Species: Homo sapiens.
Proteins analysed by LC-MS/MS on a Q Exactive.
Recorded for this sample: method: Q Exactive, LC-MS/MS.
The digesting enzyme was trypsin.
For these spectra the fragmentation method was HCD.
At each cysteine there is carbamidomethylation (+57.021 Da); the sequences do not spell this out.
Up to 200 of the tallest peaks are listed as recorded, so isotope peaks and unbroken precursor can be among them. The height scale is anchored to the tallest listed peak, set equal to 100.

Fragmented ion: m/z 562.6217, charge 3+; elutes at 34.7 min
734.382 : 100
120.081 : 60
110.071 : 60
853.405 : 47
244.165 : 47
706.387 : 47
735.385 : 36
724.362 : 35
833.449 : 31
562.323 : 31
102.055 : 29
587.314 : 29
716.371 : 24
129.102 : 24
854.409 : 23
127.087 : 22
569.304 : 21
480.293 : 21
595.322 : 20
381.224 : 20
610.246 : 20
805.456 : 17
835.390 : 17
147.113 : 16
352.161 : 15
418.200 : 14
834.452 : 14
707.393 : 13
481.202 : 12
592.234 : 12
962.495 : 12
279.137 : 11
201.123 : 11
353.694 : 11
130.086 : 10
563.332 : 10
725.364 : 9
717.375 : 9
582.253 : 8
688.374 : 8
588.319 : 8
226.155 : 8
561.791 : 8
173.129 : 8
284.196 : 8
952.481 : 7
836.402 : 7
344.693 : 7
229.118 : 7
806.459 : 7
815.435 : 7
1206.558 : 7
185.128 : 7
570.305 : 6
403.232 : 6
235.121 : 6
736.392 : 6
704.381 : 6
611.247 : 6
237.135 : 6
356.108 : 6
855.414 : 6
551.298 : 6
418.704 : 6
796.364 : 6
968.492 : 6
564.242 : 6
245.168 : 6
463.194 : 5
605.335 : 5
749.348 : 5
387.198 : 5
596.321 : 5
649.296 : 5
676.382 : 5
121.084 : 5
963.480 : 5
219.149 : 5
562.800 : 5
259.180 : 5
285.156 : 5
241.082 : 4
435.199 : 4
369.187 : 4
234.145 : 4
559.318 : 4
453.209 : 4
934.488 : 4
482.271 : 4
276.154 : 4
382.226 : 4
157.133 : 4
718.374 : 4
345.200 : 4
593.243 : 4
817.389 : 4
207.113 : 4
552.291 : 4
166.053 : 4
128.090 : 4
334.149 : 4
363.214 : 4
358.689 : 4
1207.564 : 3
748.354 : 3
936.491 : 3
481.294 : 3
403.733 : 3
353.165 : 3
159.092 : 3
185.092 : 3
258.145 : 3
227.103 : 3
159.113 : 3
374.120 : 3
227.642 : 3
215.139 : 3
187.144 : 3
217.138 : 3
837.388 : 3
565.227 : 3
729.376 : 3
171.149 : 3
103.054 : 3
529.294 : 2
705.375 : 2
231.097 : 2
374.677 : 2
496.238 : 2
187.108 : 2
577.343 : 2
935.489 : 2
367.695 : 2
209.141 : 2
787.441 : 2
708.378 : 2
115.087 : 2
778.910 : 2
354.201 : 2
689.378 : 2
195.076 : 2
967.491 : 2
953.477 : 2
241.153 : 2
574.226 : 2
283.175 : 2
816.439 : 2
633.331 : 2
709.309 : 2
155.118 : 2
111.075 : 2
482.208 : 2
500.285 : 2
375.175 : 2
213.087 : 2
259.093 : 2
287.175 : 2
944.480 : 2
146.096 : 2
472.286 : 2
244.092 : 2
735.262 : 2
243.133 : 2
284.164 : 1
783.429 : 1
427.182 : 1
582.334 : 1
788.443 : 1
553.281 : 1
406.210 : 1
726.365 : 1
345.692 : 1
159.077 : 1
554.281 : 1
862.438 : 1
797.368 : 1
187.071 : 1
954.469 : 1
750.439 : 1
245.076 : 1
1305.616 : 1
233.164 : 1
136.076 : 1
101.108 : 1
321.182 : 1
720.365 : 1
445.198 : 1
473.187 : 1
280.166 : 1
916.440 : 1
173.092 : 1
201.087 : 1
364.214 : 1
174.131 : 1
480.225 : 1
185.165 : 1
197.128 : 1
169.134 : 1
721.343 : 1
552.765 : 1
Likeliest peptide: ETRISFVEEDVHPK (confidence 99%)
Mods: none; Chemical formula: C74H116N20O25; Bonds covered: 13 of 13; Organism: Homo sapiens; Observed mass: 1684.843 Da
Fragment ions:
147.113  y1
244.165  y2
381.224  y3
480.293  y4
595.322  y5
724.362  y6
853.405  y7
952.481  y8
778.910  y13 2+
231.097  b2
387.198  b3
500.285  b4
587.314  b5
734.382  b6
367.695  b6 2+
833.449  b7
962.495  b8
1206.558  b10
129.102  y1-H2O
130.086  y1-NH3
226.155  y2-H2O
363.214  y3-H2O
835.390  y7-H2O
418.200  y7-H2O 2+
213.087  b2-H2O
369.187  b3-H2O
482.271  b4-H2O
569.304  b5-H2O
285.156  b5-H2O 2+
716.371  b6-H2O
358.689  b6-H2O 2+
815.435  b7-H2O
944.480  b8-H2O
102.055  a1
472.286  a4
559.318  a5
706.387  a6
805.456  a7
173.129  int(IS-CO)
201.123  int(IS)
209.141  int(VH-CO)
229.118  int(VE)
235.121  int(HP)
237.135  int(VH)
241.082  int(EE-H2O)
245.076  int(ED)
259.093  int(EE)
352.161  int(DVH)
356.108  int(EED-H2O)
374.120  int(EED)
473.187  int(VEED)
481.202  int(EDVH)
101.108  imm K
110.071  imm H
120.081  imm F
111.075  imm H isotope
121.084  imm F isotope
174.131  int(IS-CO) isotope
245.168  y2 isotope
353.165  int(DVH) isotope
364.214  y3-H2O isotope
382.226  y3 isotope
418.704  y7-H2O 2+ isotope
481.294  y4 isotope
482.208  int(EDVH) isotope
570.305  b5-H2O isotope
588.319  b5 isotope
596.321  y5 isotope
707.393  a6 isotope
717.375  b6-H2O isotope
718.374  b6-H2O 2nd isotope
725.364  y6 isotope
726.365  y6 2nd isotope
735.385  b6 isotope
736.392  b6 2nd isotope
806.459  a7 isotope
816.439  b7-H2O isotope
834.452  b7 isotope
854.409  y7 isotope
855.414  y7 2nd isotope
953.477  y8 isotope
1207.564  b10 isotope